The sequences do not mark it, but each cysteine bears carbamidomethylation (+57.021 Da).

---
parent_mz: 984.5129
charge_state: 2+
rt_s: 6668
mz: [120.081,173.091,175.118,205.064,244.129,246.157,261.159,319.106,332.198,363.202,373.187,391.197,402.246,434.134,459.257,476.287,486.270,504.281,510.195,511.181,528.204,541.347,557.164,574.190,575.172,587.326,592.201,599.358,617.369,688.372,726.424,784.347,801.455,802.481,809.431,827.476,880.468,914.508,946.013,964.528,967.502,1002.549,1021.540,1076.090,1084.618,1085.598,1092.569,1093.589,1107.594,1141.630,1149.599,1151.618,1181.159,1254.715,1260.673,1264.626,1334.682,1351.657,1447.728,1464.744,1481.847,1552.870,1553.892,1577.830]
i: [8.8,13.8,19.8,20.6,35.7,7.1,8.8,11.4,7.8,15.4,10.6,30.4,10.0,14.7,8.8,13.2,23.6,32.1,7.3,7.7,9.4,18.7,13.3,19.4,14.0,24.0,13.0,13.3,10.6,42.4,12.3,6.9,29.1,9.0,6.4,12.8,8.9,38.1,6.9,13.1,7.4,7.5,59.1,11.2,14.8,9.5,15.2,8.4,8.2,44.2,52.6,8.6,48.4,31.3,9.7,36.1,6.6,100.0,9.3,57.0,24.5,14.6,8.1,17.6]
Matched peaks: y1 (175.118) | y3 (402.246) | y5 (587.326) | y6 (688.372) | y7 (801.455) | y9 (1021.540) | y10 (1092.569) | y11 (1149.599) | y12 (1264.626) | y13 (1351.657) | y14 (1464.744) | y15 (1577.830) | b2 (173.091) | b3 (244.129) | b4 (391.197) | b5 (504.281) | b6 (617.369) | b4-H2O (373.187) | b5-H2O (486.270) | b6-H2O (599.358) | a4 (363.202) | a5 (476.287) | internal-FL (261.159) | internal-AFL (332.198) | F immonium (120.081)
Possible identities:
* TAAFLLSDGAGYITGQNIR, probability 99%
PTMs: none
Monoisotopic mass: 1967.0112 Da
Error: +0.0 ppm
Share of listed intensity explained: 55%
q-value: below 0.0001
Observed mass: 1967.011 Da
Residues whose order the peaks leave open: T1-A2, G11-Y12, G15-Q16, N17-I18
Another precursor seems to contribute: M(+15.99)GNDGTPIFLSNHAGGILGGISTGQPVVAR [z=3] - b2 (205.064) | y2 (246.157) | b3 (319.106) | b4 (434.134) | y5 (541.347) | b6 (592.201) | y7 (726.424) | y8 (827.476) | y9 (914.508) | y12 (1141.630) | y13 (1254.715) | y16 (1481.847) | y17 (1552.870)

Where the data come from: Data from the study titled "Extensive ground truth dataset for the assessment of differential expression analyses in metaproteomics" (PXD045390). The protein sample was treated with trypsin for digestion. The mass spectrometer used was Orbitrap Exploris 480, with HCD as the fragmentation method.